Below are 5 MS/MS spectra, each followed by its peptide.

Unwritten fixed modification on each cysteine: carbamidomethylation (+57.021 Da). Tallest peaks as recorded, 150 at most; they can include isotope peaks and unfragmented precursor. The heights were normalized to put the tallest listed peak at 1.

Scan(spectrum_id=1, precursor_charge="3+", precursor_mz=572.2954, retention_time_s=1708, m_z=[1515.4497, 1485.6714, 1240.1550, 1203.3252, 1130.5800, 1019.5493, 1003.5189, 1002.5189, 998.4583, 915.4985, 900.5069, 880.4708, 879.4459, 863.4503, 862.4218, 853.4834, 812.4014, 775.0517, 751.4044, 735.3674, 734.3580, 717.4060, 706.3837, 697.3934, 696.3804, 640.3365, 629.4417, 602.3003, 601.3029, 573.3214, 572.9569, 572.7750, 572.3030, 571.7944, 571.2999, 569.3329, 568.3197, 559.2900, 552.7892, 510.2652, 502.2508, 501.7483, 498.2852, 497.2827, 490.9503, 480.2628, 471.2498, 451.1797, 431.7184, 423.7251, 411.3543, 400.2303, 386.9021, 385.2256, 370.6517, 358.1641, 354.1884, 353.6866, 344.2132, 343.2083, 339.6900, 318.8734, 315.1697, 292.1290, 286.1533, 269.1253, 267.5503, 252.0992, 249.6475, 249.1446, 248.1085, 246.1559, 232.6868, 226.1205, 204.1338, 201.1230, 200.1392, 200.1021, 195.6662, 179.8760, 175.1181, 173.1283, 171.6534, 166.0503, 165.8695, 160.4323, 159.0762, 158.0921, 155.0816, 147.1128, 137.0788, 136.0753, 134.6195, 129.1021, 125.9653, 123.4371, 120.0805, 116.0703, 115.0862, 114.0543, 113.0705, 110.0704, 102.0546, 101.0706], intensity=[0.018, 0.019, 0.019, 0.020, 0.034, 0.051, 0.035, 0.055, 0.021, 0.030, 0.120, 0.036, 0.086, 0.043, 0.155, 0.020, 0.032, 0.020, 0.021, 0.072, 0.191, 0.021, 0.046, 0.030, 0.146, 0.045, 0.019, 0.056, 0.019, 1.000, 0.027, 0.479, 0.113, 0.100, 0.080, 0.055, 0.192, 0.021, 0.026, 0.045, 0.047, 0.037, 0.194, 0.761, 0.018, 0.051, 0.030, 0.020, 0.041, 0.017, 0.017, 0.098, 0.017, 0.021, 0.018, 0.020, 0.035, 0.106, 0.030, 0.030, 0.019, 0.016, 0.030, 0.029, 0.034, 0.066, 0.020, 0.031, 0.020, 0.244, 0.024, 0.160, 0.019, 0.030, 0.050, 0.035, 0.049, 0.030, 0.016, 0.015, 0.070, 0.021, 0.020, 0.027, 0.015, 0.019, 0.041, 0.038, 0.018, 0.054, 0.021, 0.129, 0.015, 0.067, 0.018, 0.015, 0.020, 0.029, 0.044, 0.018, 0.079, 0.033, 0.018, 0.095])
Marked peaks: Q immonium (101.0706) | Y immonium (136.0753) | Y immonium iso1 (137.0788) | internal PG (155.0816) | y1-NH3 (158.0921) | y1 (175.1181) | internal QA (200.1021) | internal APG (226.1205) | y2 (246.1559) | y5^2 (249.1446) | y5^2 iso1 (249.6475) | b4^2 (286.1533) | internal YQ (292.1290) | y3 (343.2083) | y4 (400.2303) | b6^2 (431.7184) | y5-NH3 (480.2628) | y5 (497.2827) | y5 iso1 (498.2852) | b7-NH3^2 (501.7483) | b7-NH3^2 iso1 (502.2508) | y6 (568.3197) | y7 (696.3804) | b5 (734.3580) | b5 iso1 (735.3674) | b6 (862.4218)
Call: IRDWYQR[+0.9840]QAPGPAR
Confidence: confident, 98%
Competing matches: -
Chemical formula: C76H115N25O21

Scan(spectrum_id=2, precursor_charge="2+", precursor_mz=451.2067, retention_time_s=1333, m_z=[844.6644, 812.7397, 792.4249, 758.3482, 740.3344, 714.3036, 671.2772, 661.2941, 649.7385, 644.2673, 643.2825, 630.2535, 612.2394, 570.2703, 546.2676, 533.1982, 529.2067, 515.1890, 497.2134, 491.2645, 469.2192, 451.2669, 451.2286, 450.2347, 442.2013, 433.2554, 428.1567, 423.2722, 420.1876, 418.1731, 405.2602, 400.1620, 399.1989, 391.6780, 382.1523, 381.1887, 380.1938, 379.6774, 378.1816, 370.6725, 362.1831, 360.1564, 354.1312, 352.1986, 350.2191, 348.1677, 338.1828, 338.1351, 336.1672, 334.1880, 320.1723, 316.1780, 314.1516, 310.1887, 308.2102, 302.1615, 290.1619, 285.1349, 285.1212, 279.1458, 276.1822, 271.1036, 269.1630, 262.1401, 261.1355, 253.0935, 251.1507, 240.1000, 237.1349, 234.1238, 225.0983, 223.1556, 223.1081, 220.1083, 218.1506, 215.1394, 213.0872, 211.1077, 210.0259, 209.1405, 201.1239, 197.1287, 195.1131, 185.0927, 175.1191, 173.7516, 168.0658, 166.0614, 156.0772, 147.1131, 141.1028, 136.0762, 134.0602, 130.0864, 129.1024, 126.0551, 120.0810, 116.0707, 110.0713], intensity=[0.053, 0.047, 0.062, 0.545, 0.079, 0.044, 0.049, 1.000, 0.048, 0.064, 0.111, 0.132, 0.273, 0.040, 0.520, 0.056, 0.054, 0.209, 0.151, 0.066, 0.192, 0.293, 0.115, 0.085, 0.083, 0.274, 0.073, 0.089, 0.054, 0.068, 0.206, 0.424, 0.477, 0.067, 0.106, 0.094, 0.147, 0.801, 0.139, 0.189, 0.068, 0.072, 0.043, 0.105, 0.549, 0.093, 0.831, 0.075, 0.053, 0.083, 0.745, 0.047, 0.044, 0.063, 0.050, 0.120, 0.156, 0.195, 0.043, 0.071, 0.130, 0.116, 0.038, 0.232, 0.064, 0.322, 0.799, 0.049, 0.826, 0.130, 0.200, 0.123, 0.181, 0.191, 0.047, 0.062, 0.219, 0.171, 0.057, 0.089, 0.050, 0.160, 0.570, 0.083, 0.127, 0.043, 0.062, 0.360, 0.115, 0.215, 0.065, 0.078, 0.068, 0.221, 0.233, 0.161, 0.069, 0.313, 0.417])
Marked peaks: H immonium (110.0713) | a1 (116.0707) | F immonium (120.0810) | y1-H2O (129.1024) | y1-NH3 (130.0864) | y1 (147.1131) | b2-H2O (223.1081) | y2 (262.1401) | b3-H2O (338.1351) | internal PDF (360.1564) | y6-H2O^2 (370.6725) | y6^2 (379.6774) | y3-H2O (381.1887) | y3 (399.1989) | internal DFH (400.1620) | precursor-H2O^2 (442.2013) | internal PDFH (497.2134) | internal DFHD (515.1890) | y4 (546.2676) | internal PDFHD (612.2394) | y5-H2O (643.2825) | y5-NH3 (644.2673) | y5 (661.2941) | y6-H2O (740.3344) | y6 (758.3482)
Call: [+42.0106]-TPDFHDK
Confidence: confident, 99%
Competing matches: -
Chemical formula: C40H56N10O14

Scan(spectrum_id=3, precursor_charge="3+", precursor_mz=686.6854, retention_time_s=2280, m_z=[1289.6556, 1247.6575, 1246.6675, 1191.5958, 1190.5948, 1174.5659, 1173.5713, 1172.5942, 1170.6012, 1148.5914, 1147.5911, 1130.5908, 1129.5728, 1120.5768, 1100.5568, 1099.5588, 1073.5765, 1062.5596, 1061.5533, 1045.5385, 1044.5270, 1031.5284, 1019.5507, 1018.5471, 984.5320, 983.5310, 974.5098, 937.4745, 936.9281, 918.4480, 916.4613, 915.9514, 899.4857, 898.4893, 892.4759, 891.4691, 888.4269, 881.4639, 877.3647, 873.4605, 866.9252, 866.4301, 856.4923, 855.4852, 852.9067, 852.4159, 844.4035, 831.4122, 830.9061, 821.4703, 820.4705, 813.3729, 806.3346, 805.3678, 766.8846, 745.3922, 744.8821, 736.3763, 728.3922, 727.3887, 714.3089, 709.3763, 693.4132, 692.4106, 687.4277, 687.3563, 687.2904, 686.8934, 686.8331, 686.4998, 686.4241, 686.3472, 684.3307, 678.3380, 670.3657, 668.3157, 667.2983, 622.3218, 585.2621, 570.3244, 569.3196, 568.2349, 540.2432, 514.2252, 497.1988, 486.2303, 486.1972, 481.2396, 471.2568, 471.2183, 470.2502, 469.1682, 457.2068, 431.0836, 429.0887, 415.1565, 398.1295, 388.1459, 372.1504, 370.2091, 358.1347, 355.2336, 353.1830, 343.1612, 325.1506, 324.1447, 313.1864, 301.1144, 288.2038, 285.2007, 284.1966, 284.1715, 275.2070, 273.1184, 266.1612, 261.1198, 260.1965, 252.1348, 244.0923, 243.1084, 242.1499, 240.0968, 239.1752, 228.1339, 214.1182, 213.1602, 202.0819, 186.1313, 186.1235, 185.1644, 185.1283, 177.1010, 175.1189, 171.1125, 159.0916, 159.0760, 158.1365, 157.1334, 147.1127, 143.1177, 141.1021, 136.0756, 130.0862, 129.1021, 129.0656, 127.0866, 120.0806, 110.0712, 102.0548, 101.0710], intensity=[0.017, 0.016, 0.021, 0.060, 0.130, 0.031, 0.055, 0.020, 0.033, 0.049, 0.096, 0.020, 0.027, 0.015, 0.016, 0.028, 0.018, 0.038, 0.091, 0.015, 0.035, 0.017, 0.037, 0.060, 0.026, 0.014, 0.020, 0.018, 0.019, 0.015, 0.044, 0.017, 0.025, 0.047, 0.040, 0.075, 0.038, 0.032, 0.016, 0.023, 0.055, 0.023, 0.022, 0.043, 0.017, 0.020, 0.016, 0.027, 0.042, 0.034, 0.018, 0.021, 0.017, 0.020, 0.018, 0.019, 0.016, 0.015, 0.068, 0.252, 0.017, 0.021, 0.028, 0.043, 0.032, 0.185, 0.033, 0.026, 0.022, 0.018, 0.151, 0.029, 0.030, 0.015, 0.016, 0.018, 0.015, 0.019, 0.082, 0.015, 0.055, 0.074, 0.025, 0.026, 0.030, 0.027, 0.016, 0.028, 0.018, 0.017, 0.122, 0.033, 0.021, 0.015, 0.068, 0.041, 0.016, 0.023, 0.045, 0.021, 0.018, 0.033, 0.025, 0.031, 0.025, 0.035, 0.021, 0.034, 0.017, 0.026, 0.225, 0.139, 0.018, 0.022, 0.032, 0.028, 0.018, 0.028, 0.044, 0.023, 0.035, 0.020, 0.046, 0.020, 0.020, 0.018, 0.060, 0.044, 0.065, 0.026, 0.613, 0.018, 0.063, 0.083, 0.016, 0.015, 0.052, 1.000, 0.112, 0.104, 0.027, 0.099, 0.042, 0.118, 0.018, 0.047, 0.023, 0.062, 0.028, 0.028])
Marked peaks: Q immonium (101.0710) | E immonium (102.0548) | H immonium (110.0712) | internal AG (129.0656) | y1-H2O (129.1021) | y1-NH3 (130.0862) | Y immonium (136.0756) | internal VA-CO (143.1177) | y1 (147.1127) | a2 (157.1334) | a2 iso1 (158.1365) | internal GT (159.0760) | W immonium (159.0916) | internal VA (171.1125) | b2 (185.1283) | internal IV-CO (185.1644) | internal NV-CO (186.1235) | b2 iso1 (186.1313) | internal IV (213.1602) | internal NV (214.1182) | internal VAG (228.1339) | internal QN (243.1084) | internal DQ (244.0923) | y2-H2O (266.1612) | y2 (284.1715) | b3 (284.1966) | b3 iso1 (285.2007) | internal GDQ (301.1144) | internal WH (324.1447) | internal NVE-H2O (325.1506) | internal NVE (343.1612) | b4 (355.2336) | internal DQN (358.1347) | internal AGDQ (372.1504) | internal GDQN (415.1565) | internal DQNV (457.2068) | y3 (470.2502) | internal QNVE (471.2183) | y3 iso1 (471.2568) | y4 (569.3196) | y4 iso1 (570.3244) | y5 (670.3657) | y6-H2O (709.3763) | y6 (727.3887) | y6 iso1 (728.3922) | y14^2 (852.4159) | y7-NH3 (881.4639) | y7 (898.4893) | y7 iso1 (899.4857) | y8-NH3 (1044.5270) | y8-NH3 iso1 (1045.5385) | y8 (1061.5533) | y8 iso1 (1062.5596) | y9-H2O (1172.5942) | y9-NH3 (1173.5713) | y9-NH3 iso1 (1174.5659) | y9 (1190.5948) | y9 iso1 (1191.5958) | y10 (1289.6556)
Call: AIVAGDQNVEYK[+43.0058]GTVWHK
Confidence: fairly confident, 90%
Competing matches: [+43.0058]-AIVAGDQNVEYKGTVWHK, doubtful, 10%
The site of the modification is ambiguous.
Chemical formula: C92H140N26O28

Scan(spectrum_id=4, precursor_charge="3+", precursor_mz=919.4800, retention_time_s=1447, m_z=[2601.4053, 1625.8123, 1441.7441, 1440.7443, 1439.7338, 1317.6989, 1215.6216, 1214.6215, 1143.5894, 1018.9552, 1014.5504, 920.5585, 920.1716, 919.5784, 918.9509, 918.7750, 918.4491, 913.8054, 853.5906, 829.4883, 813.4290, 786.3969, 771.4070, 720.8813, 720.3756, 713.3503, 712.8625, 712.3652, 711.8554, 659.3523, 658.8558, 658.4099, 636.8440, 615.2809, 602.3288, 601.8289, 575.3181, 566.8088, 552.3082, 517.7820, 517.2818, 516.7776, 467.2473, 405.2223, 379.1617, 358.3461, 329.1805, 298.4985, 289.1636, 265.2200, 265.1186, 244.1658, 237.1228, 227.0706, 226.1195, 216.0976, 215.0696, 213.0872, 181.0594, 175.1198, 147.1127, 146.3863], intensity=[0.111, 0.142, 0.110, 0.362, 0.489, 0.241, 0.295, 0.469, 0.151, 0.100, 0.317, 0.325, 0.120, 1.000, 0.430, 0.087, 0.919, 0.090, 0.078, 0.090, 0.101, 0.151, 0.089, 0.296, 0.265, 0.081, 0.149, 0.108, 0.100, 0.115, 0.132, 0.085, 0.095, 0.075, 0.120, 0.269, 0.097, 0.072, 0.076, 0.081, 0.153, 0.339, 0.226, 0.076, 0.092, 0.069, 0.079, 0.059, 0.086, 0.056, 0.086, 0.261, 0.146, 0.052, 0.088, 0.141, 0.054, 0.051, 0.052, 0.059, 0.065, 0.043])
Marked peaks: y1 (175.1198) | internal PQ (226.1195) | y2 (289.1636) | internal PVAH (405.2223) | b9^2 (467.2473) | b10^2 (516.7776) | b10^2 iso1 (517.2818) | b10^2 iso2 (517.7820) | b12^2 (601.8289) | b12^2 iso1 (602.3288) | b13^2 (658.8558) | b13^2 iso1 (659.3523) | y12-NH3^2 (711.8554) | y12^2 (720.3756) | y12^2 iso1 (720.8813) | b15^2 (771.4070) | y8 (1014.5504) | y9 (1143.5894) | y10 (1214.6215) | y10 iso1 (1215.6216) | y12 (1439.7338) | y12 iso1 (1440.7443) | y12 iso2 (1441.7441)
Call: TPSDKPVAHVVANPQAEGQLQWLNR as its M+1 isotope
Confidence: fairly confident, 85%
Competing matches: TPSDKPVAHVVAN[+0.9840]PQAEGQLQWLNR, doubtful, 5%
Deamidation and a 13C precursor both add about 1 Da.
Chemical formula: C121H191N37O37

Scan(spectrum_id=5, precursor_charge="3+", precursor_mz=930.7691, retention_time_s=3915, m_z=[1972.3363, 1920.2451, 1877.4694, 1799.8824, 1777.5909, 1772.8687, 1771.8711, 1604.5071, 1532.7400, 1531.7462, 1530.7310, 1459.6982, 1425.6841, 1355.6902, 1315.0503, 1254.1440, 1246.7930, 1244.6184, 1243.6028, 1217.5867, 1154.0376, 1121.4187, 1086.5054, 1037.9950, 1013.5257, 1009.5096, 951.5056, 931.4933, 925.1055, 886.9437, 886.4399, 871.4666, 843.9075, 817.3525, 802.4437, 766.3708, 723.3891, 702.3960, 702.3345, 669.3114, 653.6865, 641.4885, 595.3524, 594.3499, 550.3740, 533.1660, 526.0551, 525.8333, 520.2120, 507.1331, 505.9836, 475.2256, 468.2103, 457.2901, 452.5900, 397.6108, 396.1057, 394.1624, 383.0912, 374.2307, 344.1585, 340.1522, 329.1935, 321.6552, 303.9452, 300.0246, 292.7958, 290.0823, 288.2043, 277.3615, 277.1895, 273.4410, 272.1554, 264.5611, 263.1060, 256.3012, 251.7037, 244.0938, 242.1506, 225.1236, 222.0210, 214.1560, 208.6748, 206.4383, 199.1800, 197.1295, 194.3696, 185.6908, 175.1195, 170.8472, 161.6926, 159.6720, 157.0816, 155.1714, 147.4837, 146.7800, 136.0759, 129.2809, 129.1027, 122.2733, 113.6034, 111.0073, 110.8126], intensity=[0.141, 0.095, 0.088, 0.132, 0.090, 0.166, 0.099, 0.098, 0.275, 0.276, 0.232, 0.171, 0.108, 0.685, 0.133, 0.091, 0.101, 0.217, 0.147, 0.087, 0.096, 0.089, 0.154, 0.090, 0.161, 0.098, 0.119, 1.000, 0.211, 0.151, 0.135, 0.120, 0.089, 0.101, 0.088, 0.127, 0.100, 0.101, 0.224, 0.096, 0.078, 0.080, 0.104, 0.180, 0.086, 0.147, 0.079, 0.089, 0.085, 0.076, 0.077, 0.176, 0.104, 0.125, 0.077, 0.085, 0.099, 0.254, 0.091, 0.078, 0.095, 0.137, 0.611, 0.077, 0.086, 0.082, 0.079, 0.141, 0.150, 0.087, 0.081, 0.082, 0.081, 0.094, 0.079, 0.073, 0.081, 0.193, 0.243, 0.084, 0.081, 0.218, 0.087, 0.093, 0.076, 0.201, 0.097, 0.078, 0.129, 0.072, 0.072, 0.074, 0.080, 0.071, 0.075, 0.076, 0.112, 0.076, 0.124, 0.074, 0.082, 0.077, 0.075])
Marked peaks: Y immonium (136.0759) | y1 (175.1195) | a2 (214.1560) | b2-NH3 (225.1236) | b2 (242.1506) | y3 (329.1935) | b3-NH3 (340.1522) | y4 (457.2901) | b4-NH3 (468.2103) | internal DQCE (533.1660) | y5 (594.3499) | y5 iso1 (595.3524) | y6 (723.3891) | y15^2 (886.4399) | y15^2 iso1 (886.9437) | y8 (951.5056) | y10 (1243.6028) | y12 (1459.6982) | y13 (1530.7310) | y13 iso1 (1531.7462) | y13 iso2 (1532.7400) | y15 (1771.8711) | y15 iso1 (1772.8687)
Call: QLDQCEMILQASEYEDLEHKPGR as its M+1 isotope
Confidence: fairly confident, 90%
Competing matches: -
Chemical formula: C117H185N33O42S2

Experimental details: The sample was obtained from Homo sapiens. The digesting enzyme was trypsin. The technique used to fragment the peptides was HCD.